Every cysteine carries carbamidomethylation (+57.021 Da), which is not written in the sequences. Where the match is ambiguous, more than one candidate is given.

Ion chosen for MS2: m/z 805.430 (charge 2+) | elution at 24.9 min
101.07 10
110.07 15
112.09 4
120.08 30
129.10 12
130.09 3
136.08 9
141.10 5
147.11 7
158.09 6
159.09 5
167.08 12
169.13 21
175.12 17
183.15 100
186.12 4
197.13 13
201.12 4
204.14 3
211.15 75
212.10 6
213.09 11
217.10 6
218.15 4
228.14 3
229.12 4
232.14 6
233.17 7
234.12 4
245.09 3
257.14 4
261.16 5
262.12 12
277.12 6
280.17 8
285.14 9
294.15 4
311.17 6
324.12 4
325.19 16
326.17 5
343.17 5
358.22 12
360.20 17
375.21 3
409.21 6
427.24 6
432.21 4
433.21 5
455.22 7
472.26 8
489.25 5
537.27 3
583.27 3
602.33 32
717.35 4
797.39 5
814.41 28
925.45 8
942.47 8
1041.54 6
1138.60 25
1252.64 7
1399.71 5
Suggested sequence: PLFNPVQPDLEQGR (confident)
Modified residues: none
Elemental formula: C72H112N20O22
Theoretical neutral mass: 1608.8260 Da
Matched intensity: 80%
Backbone bonds with an ion: 12 of 13
Neutral mass: 1608.845 Da
Stretches of unproven order: P1-L2
Labelled peaks: {"183.15": "a2", "211.15": "b2", "602.33": "y5", "120.08": "Imm-F", "814.41": "y7", "1138.60": "y10", "169.13": "int. PV-CO", "360.20": "y3", "175.12": "y1", "325.19": "int. PVQ", "197.13": "int. PV", "358.22": "b3", "262.12": "int. FN", "213.09": "int. PD", "101.07": "Imm-Q", "942.47": "y8", "472.26": "b4", "925.45": "y8-NH3", "455.22": "int. PDLE", "233.17": "int. LF-CO", "1252.64": "y11", "158.09": "y1-NH3", "212.10": "int. NP", "1041.54": "y9", "311.17": "int. NPV", "232.14": "y2", "261.16": "int. LF", "797.39": "y7-NH3", "343.17": "y3-NH3", "1399.71": "y12", "489.25": "y4", "326.17": "int. PDL", "201.12": "int. DL-CO", "229.12": "int. DL", "717.35": "y6", "234.12": "int. FN-CO", "112.09": "Imm-R-NH3", "583.27": "int. PDLEQ", "375.21": "int. LFN", "228.14": "int. VQ", "537.27": "int. PVQPD"}

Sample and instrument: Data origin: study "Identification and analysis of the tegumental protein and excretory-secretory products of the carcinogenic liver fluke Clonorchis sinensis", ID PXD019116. Species in the dataset: Rattus norvegicus and Clonorchis sinensis. Sample details: time: adult stage. Digestion enzyme: trypsin. The measurements were made on LTQ Orbitrap Elite.